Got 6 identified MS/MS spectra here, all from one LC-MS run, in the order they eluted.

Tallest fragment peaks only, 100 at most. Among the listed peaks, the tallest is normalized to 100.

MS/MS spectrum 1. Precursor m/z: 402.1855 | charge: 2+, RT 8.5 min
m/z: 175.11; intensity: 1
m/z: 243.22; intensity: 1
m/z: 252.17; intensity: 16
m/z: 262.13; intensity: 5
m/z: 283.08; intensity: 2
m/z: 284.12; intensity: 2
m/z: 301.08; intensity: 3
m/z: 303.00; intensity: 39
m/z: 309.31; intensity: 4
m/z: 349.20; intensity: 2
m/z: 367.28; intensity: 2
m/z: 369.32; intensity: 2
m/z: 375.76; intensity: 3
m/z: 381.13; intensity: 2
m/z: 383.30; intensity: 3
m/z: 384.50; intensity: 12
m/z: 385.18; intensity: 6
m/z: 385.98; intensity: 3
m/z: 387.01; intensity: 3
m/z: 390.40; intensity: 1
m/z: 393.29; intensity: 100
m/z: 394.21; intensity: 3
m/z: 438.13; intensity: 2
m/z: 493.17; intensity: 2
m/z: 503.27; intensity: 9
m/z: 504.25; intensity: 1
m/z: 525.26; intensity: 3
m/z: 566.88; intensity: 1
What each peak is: 262.13 y2 +SR, 503.27 y5 +PGS, 252.17 y5^2+, 301.08 b3 +QGD, 525.26 b6-17, 393.29 prec-18^2+, 504.25 y5 isotope
ID: QGDPGSSR (0.99)
Formula: C30H50N12O14
Protein: Protein translocase subunit SecA 1 (secA1, Q18CN0)
Location: 589-596
Precursor neutral mass: 802.356 Da

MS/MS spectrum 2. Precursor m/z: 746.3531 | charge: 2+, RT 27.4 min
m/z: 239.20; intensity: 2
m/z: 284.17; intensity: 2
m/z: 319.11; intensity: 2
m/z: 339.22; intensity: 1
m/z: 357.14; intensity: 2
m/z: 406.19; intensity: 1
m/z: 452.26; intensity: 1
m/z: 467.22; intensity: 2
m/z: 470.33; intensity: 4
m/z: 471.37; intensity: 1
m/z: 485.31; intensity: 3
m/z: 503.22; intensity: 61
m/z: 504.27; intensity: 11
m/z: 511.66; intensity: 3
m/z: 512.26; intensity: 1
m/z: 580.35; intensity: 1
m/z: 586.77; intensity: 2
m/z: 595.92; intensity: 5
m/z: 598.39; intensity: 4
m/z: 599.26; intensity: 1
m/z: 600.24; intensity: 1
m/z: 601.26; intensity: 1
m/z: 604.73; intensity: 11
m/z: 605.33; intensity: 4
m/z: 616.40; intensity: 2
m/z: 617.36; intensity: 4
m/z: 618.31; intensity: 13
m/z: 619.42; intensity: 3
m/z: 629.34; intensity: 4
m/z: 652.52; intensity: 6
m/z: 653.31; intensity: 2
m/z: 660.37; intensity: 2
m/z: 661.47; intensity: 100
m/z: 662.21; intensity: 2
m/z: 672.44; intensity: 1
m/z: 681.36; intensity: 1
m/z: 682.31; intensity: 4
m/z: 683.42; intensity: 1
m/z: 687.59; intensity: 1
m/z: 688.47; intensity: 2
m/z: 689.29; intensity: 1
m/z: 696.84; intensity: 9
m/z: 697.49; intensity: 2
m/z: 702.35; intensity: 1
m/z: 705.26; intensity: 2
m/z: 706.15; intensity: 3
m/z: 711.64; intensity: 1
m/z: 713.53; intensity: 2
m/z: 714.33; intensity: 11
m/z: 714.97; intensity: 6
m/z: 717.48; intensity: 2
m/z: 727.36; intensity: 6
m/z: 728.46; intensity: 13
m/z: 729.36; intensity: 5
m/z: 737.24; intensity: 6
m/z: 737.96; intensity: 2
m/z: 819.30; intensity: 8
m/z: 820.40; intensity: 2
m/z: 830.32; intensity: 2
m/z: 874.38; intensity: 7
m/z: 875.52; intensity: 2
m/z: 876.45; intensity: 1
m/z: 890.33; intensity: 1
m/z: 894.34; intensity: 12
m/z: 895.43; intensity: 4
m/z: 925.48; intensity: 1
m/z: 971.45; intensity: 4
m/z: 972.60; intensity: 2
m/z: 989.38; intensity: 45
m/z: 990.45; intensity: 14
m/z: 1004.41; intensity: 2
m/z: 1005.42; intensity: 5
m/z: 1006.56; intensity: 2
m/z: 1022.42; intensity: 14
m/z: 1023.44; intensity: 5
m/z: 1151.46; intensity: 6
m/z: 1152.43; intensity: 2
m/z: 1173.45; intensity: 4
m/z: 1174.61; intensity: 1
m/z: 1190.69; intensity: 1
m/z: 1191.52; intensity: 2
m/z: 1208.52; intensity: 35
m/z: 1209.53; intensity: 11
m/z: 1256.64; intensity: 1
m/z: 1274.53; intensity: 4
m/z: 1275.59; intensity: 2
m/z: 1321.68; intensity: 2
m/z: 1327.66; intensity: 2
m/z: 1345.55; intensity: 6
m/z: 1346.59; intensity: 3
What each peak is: 319.11 y3 +TAK, 503.22 y5 +PS, 618.31 y6 +D, 894.34 y8 +M[+15.9949]E, 1022.42 y9 +Q, 511.66 y9^2+, 1151.46 y10 +E, 1208.52 y11 +G, 604.73 y11^2+, 1321.68 y12 +I, 661.47 y12^2+, 696.84 y13^2+ +A, 470.33 b5, 598.39 b6 +Q, 874.38 b8 +M[+15.9949]E, 989.38 b9 +D, 1173.45 b11 +PS, 1274.53 b12 +T, 1345.55 b13 +A, 485.31 y5-18, 1004.41 y9-18, 1005.42 y9-17, 1191.52 y11-17, 727.36 b7-18, 971.45 b9-18, 471.37 b5 isotope, 504.27 y5 isotope, 599.26 b6 isotope, 619.42 y6 isotope, 875.52 b8 isotope, 895.43 y8 isotope, 972.60 b9-18 isotope, 990.45 b9 isotope, 1006.56 y9-17 isotope, 1023.44 y9 isotope, 1152.43 y10 isotope, 1174.61 b11 isotope, 1209.53 y11 isotope, 1275.59 b12 isotope, 1346.59 b13 isotope
ID: VAIGEQM[+15.9949]EDPSTAK (0.99)
Formula: C61H102N16O25S
Protein: DNA mismatch repair protein MutS (mutS, Q187T6)
Location: 88-101
Precursor neutral mass: 1490.692 Da

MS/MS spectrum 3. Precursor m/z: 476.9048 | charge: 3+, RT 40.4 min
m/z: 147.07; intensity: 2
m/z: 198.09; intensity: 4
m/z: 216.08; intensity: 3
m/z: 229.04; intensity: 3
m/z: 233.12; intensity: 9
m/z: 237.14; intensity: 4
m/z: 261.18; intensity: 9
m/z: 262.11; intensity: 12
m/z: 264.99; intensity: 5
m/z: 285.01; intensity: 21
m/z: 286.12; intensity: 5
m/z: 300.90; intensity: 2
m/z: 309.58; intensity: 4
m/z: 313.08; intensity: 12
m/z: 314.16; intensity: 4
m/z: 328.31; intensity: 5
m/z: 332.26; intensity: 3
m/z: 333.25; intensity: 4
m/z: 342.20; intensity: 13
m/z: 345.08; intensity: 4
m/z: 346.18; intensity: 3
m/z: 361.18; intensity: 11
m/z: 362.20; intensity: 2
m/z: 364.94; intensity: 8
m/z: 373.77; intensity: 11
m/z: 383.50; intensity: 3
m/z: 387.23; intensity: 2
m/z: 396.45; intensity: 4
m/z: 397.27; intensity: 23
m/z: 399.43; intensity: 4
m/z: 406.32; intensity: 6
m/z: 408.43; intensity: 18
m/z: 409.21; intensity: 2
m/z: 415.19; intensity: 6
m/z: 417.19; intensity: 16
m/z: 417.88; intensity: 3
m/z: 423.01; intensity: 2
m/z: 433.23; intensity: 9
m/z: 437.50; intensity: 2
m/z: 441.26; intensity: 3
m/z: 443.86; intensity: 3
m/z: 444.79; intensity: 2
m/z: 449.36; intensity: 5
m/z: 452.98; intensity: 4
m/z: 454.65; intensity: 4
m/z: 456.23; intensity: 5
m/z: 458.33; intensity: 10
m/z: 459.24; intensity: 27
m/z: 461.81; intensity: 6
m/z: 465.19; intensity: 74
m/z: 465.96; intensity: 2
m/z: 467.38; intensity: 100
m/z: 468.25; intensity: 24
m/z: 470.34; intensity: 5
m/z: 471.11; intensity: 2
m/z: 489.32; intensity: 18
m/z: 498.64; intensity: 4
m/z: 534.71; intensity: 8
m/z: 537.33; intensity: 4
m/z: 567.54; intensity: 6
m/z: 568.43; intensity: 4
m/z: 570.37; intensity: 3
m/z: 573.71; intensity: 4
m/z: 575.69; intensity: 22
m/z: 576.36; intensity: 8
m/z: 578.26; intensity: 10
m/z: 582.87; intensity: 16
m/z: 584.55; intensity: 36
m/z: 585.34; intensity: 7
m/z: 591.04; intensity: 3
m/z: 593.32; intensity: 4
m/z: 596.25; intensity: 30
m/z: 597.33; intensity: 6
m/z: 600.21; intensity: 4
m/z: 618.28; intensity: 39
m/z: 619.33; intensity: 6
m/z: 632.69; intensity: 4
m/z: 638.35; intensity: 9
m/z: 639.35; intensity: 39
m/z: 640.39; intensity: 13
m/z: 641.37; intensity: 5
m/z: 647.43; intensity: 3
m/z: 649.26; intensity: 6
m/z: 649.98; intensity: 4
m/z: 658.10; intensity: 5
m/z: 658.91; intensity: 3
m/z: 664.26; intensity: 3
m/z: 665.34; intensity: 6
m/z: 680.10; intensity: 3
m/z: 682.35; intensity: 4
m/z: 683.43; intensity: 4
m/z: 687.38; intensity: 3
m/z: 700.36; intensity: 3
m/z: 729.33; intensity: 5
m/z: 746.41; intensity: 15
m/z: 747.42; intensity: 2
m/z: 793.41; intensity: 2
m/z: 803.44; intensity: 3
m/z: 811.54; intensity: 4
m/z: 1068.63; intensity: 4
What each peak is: 147.07 y1 +K, 262.11 y2 +D, 361.18 y3 +V, 489.32 y4 +Q, 618.28 y5 +E, 746.41 y6 +Q, 373.77 y6^2+, 417.19 y7^2+ +S, 261.18 b2 +IF, 332.26 b3 +A, 433.23 b4 +T, 596.25 b5 +Y, 342.20 b6^2+ +S, 534.71 b9^2+ +QEQ, 415.19 b4-18, 578.26 b5-18, 665.34 b6-18, 793.41 b7-18, 397.27 b7-18^2+, 233.12 a2, 584.55 b10^2+ or y10^2+, 362.20 y3 isotope, 597.33 b5 isotope, 619.33 y5 isotope, 747.42 y6 isotope
ID: IFATYSQEQVDK (0.99)
Formula: C64H97N15O22
Protein: Aldehyde-alcohol dehydrogenase (adhE1, Q184F6)
Location: 27-38
Precursor neutral mass: 1427.693 Da

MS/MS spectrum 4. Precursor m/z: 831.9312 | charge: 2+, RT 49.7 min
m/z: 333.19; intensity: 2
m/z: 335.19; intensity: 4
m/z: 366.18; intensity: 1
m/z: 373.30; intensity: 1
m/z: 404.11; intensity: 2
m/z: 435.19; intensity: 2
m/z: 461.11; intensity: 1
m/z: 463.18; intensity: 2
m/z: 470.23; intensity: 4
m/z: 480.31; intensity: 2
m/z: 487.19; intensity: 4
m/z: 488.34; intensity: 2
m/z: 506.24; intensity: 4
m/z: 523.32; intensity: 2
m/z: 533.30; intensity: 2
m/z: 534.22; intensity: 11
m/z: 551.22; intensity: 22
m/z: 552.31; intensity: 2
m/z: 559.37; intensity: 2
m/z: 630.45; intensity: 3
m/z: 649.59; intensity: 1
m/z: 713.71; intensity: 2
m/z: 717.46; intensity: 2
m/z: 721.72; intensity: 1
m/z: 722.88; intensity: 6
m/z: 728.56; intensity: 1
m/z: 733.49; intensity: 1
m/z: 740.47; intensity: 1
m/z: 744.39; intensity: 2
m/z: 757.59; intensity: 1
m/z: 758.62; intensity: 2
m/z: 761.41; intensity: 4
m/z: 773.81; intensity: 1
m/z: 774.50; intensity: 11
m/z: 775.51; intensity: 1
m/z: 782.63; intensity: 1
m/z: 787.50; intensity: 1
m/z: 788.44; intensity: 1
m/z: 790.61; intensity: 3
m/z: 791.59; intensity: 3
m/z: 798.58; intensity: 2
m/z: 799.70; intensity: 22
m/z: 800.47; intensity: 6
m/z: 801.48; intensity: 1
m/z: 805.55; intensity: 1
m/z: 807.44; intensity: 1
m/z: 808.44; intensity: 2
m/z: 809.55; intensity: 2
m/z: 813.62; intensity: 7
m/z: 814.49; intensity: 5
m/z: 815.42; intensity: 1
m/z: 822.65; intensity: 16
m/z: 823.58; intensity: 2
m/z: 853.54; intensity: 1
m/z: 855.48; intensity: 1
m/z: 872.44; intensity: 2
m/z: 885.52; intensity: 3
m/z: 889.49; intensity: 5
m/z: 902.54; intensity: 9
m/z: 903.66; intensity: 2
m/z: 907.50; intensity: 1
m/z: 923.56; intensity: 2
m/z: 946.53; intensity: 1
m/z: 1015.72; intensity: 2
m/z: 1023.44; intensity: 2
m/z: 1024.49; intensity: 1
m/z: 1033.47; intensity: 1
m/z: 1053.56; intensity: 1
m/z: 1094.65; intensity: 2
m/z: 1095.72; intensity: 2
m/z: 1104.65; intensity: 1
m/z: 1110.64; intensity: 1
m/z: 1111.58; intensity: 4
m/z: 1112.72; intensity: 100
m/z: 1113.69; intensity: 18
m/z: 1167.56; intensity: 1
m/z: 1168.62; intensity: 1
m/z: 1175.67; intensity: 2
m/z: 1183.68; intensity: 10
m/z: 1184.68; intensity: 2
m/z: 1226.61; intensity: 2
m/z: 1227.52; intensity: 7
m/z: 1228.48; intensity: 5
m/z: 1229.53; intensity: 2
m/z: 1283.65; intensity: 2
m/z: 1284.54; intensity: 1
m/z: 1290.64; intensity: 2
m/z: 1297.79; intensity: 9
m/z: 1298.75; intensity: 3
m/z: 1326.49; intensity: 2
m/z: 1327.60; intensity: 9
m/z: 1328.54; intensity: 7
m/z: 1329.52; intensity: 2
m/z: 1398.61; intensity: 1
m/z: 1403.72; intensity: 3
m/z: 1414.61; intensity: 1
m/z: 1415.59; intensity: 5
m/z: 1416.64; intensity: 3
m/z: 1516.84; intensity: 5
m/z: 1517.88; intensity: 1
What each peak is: 488.34 y4, 630.45 y6 +AA, 717.46 y7 +S, 774.50 y8 +G, 902.54 y9 +Q, 1015.72 y10 +I, 1112.72 y11 +P, 1183.68 y12 +A, 1297.79 y13 +N, 758.62 y15^2+ +AM[+15.9949], 551.22 b5, 761.41 b7 +PI, 889.49 b8 +Q, 1290.64 b13, 1403.72 b14 +I, 1516.84 b15 +I, 885.52 y9-17, 1094.65 y11-18, 463.18 b4-17, 534.22 b5-17, 744.39 b7-17, 872.44 b8-17, 523.32 a5, 822.65 prec-18^2+, 552.31 b5 isotope, 775.51 y8 isotope, 903.66 y9 isotope, 1113.69 y11 isotope, 1184.68 y12 isotope, 1298.75 y13 isotope, 1517.88 b15 isotope
ID: FAM[+15.9949]NAPIQGSAADIIK (0.99)
Formula: C73H119N19O23S
Protein: DNA polymerase I (polA, Q18AY7)
Location: 796-811
Precursor neutral mass: 1661.848 Da

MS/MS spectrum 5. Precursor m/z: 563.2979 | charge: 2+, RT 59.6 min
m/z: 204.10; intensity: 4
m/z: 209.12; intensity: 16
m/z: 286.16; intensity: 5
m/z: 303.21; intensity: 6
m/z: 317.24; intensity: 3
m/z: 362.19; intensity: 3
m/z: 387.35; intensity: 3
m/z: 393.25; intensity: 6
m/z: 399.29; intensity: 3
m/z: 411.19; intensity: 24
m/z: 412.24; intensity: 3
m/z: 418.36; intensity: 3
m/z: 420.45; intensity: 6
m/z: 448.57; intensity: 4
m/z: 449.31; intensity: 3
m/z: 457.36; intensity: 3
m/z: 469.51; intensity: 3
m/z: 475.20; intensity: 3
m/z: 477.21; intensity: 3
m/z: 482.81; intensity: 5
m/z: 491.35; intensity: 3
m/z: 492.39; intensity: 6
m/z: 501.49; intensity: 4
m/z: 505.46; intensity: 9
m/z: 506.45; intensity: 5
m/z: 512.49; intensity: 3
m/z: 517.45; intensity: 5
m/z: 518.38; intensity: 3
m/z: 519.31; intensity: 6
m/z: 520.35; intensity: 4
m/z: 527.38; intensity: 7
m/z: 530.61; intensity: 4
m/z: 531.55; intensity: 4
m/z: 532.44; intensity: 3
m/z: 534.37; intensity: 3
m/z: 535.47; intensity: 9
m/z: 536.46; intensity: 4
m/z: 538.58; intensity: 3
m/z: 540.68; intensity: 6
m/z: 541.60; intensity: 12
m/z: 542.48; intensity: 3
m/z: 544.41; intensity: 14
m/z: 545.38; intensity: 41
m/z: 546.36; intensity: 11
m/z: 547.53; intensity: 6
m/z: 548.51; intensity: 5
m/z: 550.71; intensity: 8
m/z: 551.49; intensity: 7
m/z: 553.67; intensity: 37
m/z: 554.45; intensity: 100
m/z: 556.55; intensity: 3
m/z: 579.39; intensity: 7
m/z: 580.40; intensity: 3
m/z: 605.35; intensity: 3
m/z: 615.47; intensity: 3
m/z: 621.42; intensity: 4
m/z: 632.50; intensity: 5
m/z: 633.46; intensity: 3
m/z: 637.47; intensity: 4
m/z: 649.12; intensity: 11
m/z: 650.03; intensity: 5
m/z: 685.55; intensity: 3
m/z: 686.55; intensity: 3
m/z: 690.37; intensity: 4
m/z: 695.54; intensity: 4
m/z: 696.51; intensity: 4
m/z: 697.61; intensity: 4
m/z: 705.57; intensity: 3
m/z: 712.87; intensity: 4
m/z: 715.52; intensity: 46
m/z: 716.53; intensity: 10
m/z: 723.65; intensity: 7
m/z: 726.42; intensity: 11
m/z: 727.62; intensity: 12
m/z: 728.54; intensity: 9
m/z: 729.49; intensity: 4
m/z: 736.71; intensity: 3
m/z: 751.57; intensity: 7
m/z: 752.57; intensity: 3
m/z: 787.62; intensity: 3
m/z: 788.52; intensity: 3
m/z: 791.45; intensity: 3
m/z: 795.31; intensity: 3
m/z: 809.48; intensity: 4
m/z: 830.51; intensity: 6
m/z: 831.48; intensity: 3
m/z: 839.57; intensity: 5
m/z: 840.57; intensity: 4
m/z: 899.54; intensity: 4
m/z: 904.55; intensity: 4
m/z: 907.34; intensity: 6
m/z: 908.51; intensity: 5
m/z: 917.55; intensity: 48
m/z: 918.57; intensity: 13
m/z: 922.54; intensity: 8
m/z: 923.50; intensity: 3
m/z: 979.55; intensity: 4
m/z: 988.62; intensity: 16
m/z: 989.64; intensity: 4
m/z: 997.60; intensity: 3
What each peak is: 317.24 y3 +IGK, 418.36 y4 +T, 505.46 y5 +S, 715.52 y7 +PI, 830.51 y8 +D, 917.55 y9 +S, 988.62 y10 +A, 209.12 b2 +HA, 411.19 b4 +SD, 621.42 b6 +PI, 809.48 b8 +ST, 922.54 b9 +I, 979.55 b10 +G, 899.54 y9-18, 393.25 b4-18, 690.37 b7-18, 791.45 b8-18, 904.55 b9-18, 554.45 prec-18^2+, 412.24 b4 isotope, 716.53 y7 isotope, 831.48 y8 isotope, 918.57 y9 isotope, 923.50 b9 isotope, 989.64 y10 isotope
ID: HASDPISTIGK (0.99)
Formula: C48H80N14O17
Protein: Hemagglutinin/adhesin cwpV (cwpV, Q188W0)
Location: 1599-1609
Precursor neutral mass: 1124.581 Da

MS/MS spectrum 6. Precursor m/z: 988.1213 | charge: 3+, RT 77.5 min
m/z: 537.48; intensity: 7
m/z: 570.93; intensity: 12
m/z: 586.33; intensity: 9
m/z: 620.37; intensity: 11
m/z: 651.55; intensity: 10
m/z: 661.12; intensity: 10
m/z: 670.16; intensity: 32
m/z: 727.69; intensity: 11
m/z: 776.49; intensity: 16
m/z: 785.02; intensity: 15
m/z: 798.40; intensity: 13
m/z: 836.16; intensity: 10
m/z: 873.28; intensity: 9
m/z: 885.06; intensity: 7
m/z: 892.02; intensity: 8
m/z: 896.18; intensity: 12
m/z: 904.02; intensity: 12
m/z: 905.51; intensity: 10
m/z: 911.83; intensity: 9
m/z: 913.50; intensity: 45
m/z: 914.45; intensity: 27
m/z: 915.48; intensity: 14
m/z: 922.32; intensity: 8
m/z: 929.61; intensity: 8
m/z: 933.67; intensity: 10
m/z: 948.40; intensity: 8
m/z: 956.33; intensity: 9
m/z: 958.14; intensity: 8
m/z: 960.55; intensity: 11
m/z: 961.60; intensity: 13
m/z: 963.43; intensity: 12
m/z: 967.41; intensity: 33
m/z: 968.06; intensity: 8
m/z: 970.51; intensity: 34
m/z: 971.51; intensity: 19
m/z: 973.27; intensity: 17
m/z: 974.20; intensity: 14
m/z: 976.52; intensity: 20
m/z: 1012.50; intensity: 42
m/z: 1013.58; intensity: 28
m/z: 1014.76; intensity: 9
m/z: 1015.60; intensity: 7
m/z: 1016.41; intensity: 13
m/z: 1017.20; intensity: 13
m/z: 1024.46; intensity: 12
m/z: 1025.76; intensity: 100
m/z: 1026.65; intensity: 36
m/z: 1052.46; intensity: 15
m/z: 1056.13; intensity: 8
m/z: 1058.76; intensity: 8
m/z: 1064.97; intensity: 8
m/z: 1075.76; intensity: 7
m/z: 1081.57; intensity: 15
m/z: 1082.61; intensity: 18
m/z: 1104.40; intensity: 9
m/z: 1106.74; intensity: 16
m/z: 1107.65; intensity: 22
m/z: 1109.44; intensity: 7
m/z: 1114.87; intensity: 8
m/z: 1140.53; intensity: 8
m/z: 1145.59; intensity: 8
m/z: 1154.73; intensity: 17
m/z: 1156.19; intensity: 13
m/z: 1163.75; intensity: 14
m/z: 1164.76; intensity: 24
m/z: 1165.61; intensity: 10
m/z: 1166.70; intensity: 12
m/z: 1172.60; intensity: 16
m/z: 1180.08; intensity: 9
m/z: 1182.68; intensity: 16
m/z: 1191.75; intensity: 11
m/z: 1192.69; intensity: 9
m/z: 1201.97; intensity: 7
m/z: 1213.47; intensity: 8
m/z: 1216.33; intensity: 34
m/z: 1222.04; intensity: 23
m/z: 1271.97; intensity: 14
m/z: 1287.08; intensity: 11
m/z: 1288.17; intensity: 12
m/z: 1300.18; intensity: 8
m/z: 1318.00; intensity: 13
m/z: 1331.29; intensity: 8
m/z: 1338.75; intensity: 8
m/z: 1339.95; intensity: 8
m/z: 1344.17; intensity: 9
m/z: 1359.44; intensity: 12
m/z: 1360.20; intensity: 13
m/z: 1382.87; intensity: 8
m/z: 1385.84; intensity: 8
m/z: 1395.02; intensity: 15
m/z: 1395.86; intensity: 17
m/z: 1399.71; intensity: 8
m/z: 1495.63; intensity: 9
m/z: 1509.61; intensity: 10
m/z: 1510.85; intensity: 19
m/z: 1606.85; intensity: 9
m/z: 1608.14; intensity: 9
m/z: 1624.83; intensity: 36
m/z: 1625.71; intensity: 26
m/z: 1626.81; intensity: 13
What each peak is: 651.55 y5, 798.40 y6 +F, 913.50 y7 +D, 1012.50 y8 +V, 1140.53 y9 +Q, 1338.75 y11 +PT, 670.16 y11^2+, 727.69 y12^2+ +D, 785.02 y13^2+ +D, 1114.87 y19^2+, 620.37 b5, 1166.70 b10, 1624.83 b14, 1025.76 b18^2+, 1344.17 b23^2+, 967.41 b17-18^2+, 914.45 y7 isotope, 1013.58 y8 isotope, 1625.71 b14 isotope
ID: LLFFVNTTDDDLDDPTQVDFDM[+15.9949]IEK (0.99)
Formula: C131H196N28O48S
Protein: Penicillin-binding protein 1A (CD630_07810, Q189X7)
Location: 279-303
Precursor neutral mass: 2961.342 Da

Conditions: The sample was taken from Clostridioides difficile 630. Cytosolic protein from sonicated cells, 14N sample mixed 1:1 with 15N heavy standard, SDS-PAGE with 10 gel slices, in-gel trypsin digestion, iRT peptides; nanoLC C18 80 min gradient, LTQ Orbitrap Velos Pro, top-20 DDA. Experimental condition: strain: 630Δerm; material: cells; extract: cytosolic protein fraction; medium: brain heart infusion (BHI) complex medium; time: late exponential phase; internal standard: 15N-labelled cells grown on 15N-CDCM. Proteins were proteolysed with trypsin. Fragment spectra were generated by CID and measured on LTQ Orbitrap Velos. Fragment masses are of low resolution, good to about 0.5 m/z.